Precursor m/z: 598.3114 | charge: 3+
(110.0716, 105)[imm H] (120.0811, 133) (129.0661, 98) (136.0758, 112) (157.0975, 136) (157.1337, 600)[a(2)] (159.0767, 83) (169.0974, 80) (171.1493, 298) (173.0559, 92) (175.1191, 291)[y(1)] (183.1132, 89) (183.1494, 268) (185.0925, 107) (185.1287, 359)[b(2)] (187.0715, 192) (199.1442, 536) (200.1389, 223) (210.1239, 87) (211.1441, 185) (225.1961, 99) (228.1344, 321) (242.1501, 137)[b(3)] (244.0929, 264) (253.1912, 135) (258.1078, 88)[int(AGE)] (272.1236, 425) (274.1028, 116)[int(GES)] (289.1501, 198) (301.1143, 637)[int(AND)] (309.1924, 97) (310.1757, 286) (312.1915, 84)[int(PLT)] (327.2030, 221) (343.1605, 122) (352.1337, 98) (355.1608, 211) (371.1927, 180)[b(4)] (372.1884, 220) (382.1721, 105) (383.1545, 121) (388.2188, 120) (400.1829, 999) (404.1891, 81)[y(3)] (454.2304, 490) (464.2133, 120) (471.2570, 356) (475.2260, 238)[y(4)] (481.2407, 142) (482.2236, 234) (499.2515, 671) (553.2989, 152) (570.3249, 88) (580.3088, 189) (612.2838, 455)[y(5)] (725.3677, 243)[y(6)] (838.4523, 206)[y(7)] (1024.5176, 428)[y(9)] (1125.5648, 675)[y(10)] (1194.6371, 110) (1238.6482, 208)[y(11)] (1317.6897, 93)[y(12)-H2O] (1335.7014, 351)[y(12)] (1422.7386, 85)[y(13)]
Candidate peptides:
- LAGESPLTGELLHANDR (confidence 0.99)
Modified residues: none
Molecular formula: C76H125N23O27
Calculated monoisotopic mass: 1791.9115 Da
Precursor error: +0.5 ppm
Intensity explained: 38%
Measured neutral mass: 1791.912 Da

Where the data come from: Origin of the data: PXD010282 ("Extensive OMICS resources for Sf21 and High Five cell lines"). Species listed for the study: Spodoptera frugiperda and Trichoplusia ni. Conditions of this sample: strain: Sf21; material: cells; extract: tryptic peptides, high pH reversed-phase prefractionated; method: MaxQuant Andromeda peak list, HCD FTMS. The digest was prepared with trypsin. Multiply charged fragments may be listed at their singly charged m/z, since the data were charge-deconvoluted.